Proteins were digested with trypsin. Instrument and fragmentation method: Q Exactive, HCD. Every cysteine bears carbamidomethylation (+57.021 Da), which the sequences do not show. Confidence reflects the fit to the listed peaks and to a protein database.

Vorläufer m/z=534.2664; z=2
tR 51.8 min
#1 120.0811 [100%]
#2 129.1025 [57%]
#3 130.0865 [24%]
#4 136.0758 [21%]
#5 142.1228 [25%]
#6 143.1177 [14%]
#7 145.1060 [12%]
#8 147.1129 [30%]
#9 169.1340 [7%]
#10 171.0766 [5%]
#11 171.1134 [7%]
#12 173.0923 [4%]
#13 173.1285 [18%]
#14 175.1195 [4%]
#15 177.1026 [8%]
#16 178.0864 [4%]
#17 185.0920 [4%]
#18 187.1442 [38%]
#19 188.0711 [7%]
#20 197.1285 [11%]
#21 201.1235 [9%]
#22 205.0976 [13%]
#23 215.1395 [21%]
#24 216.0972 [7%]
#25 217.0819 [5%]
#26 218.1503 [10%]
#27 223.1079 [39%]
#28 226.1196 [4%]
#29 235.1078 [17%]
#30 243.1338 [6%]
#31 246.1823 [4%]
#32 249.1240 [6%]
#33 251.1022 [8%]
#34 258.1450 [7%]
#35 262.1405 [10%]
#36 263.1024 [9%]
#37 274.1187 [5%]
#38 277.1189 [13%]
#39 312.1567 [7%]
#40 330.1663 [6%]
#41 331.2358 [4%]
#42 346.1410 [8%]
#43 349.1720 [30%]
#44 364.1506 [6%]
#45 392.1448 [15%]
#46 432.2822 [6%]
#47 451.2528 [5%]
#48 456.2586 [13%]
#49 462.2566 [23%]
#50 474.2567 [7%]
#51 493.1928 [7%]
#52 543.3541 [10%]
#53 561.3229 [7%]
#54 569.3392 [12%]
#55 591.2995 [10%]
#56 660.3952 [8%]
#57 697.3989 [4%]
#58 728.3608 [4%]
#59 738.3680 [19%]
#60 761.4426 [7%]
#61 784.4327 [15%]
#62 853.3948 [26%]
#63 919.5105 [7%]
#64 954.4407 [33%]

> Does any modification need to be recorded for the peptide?
No, nothing to report.

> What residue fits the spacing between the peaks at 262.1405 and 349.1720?
It works out to 87.0315, which fits serine (S) (residue mass 87.0320).

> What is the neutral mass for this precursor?
Mass (neutral) 1066.518 Da, computed as (m/z − 1.00728) × 2.

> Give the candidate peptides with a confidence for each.
1. ITDFELSDK: secure, 99%

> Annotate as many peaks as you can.
120.0811 -> immonium F, 129.1025 -> y1-H2O, 187.1442 -> a2, 954.4407 -> y8, 349.1720 -> y3, 147.1129 -> y1, 853.3948 -> y7, 130.0865 -> y1-NH3, 462.2566 -> y4, 215.1395 -> b2, 738.3680 -> y6, 173.1285 -> internal LS-CO, 235.1078 -> internal DF-CO, 392.1448 -> internal DFE, 277.1189 -> internal FE, 197.1285 -> b2-H2O, 262.1405 -> y2, 591.2995 -> y5, 201.1235 -> internal LS, 263.1024 -> internal DF, 346.1410 -> internal TDF-H2O, 312.1567 -> b3-H2O, 493.1928 -> internal TDFE, 243.1338 -> internal EL, 330.1663 -> b3, 249.1240 -> internal FE-CO, 364.1506 -> internal TDF, 217.0819 -> internal TD

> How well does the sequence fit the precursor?
The calculated m/z equals 534.2664; accordingly, the error equals 0.0 ppm.